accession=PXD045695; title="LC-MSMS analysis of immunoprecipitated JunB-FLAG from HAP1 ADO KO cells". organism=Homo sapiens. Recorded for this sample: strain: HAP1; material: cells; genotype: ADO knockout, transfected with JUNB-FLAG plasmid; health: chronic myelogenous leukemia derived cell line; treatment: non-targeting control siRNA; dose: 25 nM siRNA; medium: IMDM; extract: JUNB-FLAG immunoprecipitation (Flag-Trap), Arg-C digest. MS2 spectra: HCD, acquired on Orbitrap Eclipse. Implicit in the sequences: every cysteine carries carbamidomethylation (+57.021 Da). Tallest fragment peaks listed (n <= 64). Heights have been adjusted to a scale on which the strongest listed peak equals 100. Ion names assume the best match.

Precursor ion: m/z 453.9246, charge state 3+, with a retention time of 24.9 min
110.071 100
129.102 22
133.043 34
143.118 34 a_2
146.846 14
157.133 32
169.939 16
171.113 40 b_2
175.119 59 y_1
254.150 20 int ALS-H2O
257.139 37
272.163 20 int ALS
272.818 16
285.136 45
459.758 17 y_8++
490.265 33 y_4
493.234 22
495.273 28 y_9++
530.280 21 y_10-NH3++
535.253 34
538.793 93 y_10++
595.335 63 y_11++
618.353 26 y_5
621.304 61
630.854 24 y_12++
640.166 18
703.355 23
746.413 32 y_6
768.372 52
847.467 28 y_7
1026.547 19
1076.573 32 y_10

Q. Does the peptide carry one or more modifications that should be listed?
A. No modifications to list.

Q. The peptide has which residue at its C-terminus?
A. Arginine, written R.

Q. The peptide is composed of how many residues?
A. Length: 13 residues.

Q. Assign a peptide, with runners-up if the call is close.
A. VALSAATQKSLDR
Probability: 99%

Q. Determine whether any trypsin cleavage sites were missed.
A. Missed cleavage count: 1; located after K9.

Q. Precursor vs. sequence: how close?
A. The error is +0.1 ppm relative to the theoretical m/z of 453.9245.

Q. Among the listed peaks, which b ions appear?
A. b2.